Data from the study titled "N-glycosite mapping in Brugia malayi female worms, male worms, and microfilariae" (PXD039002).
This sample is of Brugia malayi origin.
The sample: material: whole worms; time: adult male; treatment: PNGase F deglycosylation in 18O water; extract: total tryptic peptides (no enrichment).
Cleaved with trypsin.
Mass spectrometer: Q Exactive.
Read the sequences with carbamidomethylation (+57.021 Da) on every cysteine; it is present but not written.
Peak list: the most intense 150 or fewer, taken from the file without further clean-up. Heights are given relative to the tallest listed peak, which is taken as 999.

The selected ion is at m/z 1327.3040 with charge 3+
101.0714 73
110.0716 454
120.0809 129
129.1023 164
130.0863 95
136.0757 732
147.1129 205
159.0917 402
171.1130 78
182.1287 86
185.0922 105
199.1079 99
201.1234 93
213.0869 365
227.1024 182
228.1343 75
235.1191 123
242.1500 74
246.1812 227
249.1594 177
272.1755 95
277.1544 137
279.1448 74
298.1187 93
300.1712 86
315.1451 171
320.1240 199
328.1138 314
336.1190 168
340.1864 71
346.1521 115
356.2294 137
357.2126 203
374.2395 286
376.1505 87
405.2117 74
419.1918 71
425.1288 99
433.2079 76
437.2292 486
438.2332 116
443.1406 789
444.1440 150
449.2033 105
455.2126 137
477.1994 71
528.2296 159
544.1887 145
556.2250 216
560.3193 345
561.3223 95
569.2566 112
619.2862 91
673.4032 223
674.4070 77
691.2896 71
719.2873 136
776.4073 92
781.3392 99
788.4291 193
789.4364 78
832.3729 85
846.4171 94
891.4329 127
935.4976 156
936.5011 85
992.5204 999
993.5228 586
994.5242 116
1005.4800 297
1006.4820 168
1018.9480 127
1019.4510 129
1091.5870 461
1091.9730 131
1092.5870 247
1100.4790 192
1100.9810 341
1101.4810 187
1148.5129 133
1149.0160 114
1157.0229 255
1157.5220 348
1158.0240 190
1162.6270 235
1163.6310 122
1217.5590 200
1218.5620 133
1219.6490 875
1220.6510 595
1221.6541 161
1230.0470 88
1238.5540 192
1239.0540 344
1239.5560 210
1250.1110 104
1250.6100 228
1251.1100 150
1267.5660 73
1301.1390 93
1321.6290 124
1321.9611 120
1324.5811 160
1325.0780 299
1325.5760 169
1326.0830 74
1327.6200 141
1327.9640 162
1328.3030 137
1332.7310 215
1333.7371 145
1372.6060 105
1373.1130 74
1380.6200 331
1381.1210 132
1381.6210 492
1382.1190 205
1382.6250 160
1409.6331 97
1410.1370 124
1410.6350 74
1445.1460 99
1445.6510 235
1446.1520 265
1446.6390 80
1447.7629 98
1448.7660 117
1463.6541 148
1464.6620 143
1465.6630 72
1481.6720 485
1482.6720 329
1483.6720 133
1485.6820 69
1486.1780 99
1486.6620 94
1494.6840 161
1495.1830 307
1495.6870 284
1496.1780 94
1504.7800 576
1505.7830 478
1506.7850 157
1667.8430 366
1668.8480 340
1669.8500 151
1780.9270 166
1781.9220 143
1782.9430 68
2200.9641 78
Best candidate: WIHPEIDNPDYTPDDDLYLYGDIGAVGFDLWQVK
Confidence in the match: 90%
Formula: C186H259N41O57; Cleavages seen: 25 of 33; Neutral mass: 3978.890 Da; Order not fixed by the main ion series: W1-I2, P4-I6, P9-D10, P13-L17
Interpreted peaks:
- 101.0714: Imm-Q
- 110.0716: Imm-H
- 120.0809: Imm-F
- 129.1023: y1-18
- 130.0863: y1-17
- 136.0757: Imm-Y
- 147.1129: y1
- 159.0917: Imm-W
- 171.1130: int. IG
- 185.0922: int. PD-28
- 199.1079: int. TP
- 213.0869: int. PD
- 227.1024: int. PE
- 228.1343: int. QV
- 235.1191: int. HP
- 242.1500: int. IGA
- 246.1812: y2
- 249.1594: int. LY-28
- 272.1755: a2
- 277.1544: int. LY
- 300.1712: b2
- 315.1451: int. WQ
- 320.1240: int. GFD
- 328.1138: int. PDD
- 336.1190: int. YGD
- 340.1864: int. PEI
- 356.2294: y3-18
- 357.2126: y3-17
- 374.2395: y3
- 376.1505: int. PDY
- 419.1918: int. VGFD
- 433.2079: int. GFDL
- 437.2292: b3
- 438.2332: b3 isotope
- 443.1406: int. PDDD
- 444.1440: int. PDDD isotope
- 449.2033: int. LYGD
- 455.2126: int. PEID
- 477.1994: int. PDYT
- 556.2250: int. PDDDL
- 560.3193: y4
- 561.3223: y4 isotope
- 569.2566: int. PEIDN
- 673.4032: y5
- 674.4070: y5 isotope
- 719.2873: int. PDDDLY
- 776.4073: b6
- 788.4291: y6
- 789.4364: y6 isotope
- 891.4329: b7
- 935.4976: y7
- 936.5011: y7 isotope
- 992.5204: y8
- 993.5228: y8 isotope
- 994.5242: y8 2nd isotope
- 1005.4800: b8
- 1006.4820: b8 isotope
- 1018.9480: b17^2
- 1019.4510: b17^2 isotope
- 1091.5870: y9
- 1091.9730: b18-17^2
- 1092.5870: y9 isotope
- 1100.4790: b18^2
- 1100.9810: b18^2 isotope
- 1101.4810: b18^2 2nd isotope
- 1148.5129: b19-17^2
- 1149.0160: b19-17^2 isotope
- 1157.0229: b19^2
- 1157.5220: b19^2 isotope
- 1158.0240: b19^2 2nd isotope
- 1162.6270: y10
- 1163.6310: y10 isotope
- 1217.5590: b10
- 1218.5620: b10 isotope
- 1219.6490: y11
- 1220.6510: y11 isotope
- 1221.6541: y11 2nd isotope
- 1230.0470: b20-17^2
- 1238.5540: b20^2
- 1239.0540: b20^2 isotope
- 1239.5560: b20^2 2nd isotope
- 1250.1110: y22^2
- 1250.6100: y22^2 isotope
- 1251.1100: y22^2 2nd isotope
- 1321.6290: p-17^3
- 1321.9611: p-17^3 isotope
- 1324.5811: b22^2
- 1325.0780: b22^2 isotope
- 1325.5760: b22^2 2nd isotope
- 1326.0830: b22^2 3rd isotope
- 1332.7310: y12
- 1333.7371: y12 isotope
- 1372.6060: b23-17^2
- 1373.1130: b23-17^2 isotope
- 1380.6200: b11
- 1381.6210: b11 isotope
- 1382.6250: b11 2nd isotope
- 1409.6331: b24^2
- 1410.1370: b24^2 isotope
- 1410.6350: b24^2 2nd isotope
- 1445.1460: b25^2
- 1445.6510: b25^2 isotope
- 1446.1520: b25^2 2nd isotope
- 1447.7629: y13
- 1448.7660: y13 isotope
- 1463.6541: b12-18
- 1464.6620: b12-18 isotope
- 1465.6630: b12-18 2nd isotope
- 1481.6720: b12
- 1482.6720: b12 isotope
- 1483.6720: b12 2nd isotope
- 1485.6820: b26-18^2
- 1486.1780: b26-18^2 isotope
- 1494.6840: b26^2
- 1495.1830: b26^2 isotope
- 1495.6870: b26^2 2nd isotope
- 1496.1780: b26^2 3rd isotope
- 1504.7800: y14
- 1505.7830: y14 isotope
- 1506.7850: y14 2nd isotope
- 1667.8430: y15
- 1668.8480: y15 isotope
- 1669.8500: y15 2nd isotope
- 1780.9270: y16
- 1781.9220: y16 isotope